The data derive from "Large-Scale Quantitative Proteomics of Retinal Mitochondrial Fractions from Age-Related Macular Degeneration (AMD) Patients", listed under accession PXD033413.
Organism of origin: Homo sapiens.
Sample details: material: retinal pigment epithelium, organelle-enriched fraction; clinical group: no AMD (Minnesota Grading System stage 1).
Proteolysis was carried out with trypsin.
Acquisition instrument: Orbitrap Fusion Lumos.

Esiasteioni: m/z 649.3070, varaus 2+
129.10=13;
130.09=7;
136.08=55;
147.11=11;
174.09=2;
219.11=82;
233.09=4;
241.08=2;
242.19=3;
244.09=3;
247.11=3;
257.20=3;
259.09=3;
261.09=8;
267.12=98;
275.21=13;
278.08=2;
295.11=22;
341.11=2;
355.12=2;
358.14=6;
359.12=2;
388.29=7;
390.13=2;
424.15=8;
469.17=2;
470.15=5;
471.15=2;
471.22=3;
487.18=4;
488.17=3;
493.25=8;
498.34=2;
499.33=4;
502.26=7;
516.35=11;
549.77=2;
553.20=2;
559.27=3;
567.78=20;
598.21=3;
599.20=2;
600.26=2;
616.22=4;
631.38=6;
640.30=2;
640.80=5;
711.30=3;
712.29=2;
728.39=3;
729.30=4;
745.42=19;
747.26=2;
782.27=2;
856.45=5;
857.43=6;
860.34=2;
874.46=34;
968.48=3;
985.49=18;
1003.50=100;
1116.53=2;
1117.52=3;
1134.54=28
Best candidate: YMEENDQLKK (99%)
PTMs: none
Cleavages seen: 9 of 9
Taxon: Homo sapiens
Neutral mass: 1296.599 Da
Order not shown by the fragments: none
Peak identities: 129.10 is y1-H2O | 130.09 is y1-NH3 | 136.08 is Y immonium | 147.11 is y1 | 233.09 is int. ME-CO | 241.08 is int. EE-H2O | 242.19 is int. LK | 244.09 is int. EN | 257.20 is y2-H2O | 259.09 is int. EE | 261.09 is int. ME | 267.12 is a2 | 275.21 is y2 | 295.11 is b2 | 341.11 is int. END-H2O | 358.14 is int. NDQ | 359.12 is int. END | 388.29 is y3 | 390.13 is int. MEE | 424.15 is b3 | 471.22 is int. NDQL | 487.18 is int. ENDQ | 488.17 is int. EEND | 493.25 is y8-H2O 2+ | 498.34 is y4-H2O | 499.33 is y4-NH3 | 502.26 is y8 2+ | 516.35 is y4 | 553.20 is b4 | 559.27 is y9-NH3 2+ | 567.78 is y9 2+ | 631.38 is y5 | 640.30 is prec-H2O 2+ | 640.80 is prec-NH3 2+ | 728.39 is y6-NH3 | 745.42 is y6 | 782.27 is b6 | 856.45 is y7-H2O | 857.43 is y7-NH3 | 874.46 is y7 | 985.49 is y8-H2O | 1003.50 is y8 | 1116.53 is y9-H2O | 1117.52 is y9-NH3 | 1134.54 is y9